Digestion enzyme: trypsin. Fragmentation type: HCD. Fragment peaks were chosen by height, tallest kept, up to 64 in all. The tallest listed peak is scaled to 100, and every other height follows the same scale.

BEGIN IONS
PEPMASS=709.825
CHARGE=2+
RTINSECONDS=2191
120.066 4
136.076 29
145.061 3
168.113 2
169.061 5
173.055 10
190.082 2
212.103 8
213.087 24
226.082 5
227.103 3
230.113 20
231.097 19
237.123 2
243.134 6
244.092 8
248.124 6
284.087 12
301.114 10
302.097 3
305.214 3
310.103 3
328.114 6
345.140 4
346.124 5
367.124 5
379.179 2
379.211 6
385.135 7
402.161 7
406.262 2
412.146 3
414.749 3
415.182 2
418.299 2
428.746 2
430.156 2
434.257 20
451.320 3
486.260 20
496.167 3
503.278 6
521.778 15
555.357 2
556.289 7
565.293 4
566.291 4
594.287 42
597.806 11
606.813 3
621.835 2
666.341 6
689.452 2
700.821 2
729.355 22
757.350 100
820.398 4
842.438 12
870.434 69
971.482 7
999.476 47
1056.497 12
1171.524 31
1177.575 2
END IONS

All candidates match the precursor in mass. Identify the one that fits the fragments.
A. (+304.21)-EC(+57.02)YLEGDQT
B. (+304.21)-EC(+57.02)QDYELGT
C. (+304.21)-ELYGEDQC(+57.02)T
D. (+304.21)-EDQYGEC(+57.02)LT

A. Per candidate, the matched b and y ions number 9 for A, 3 for B, 2 for C and 2 for D.

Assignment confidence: 99%
Fragment annotation:
ion	m/z
y1	120.07
Y immonium	136.08
internal GD-CO	145.06
internal GD	173.06
y2-H2O	230.11
y2-NH3	231.10
internal LE	243.13
internal DQ	244.09
y2	248.12
internal EGD-H2O	284.09
internal GDQ	301.11
internal EGD	302.10
cleaved tag	305.21
y3-H2O	345.14
y3-NH3	346.12
y4-H2O	402.16
a1	406.26
internal LEGD	415.18
internal EGDQ	430.16
b1	434.26
a2	566.29
b2	594.29
precursor-H2O 2+	700.82
a3	729.36
b3	757.35
a4	842.44
b4	870.43
a5	971.48
b5	999.48
b6	1056.50
b7	1171.52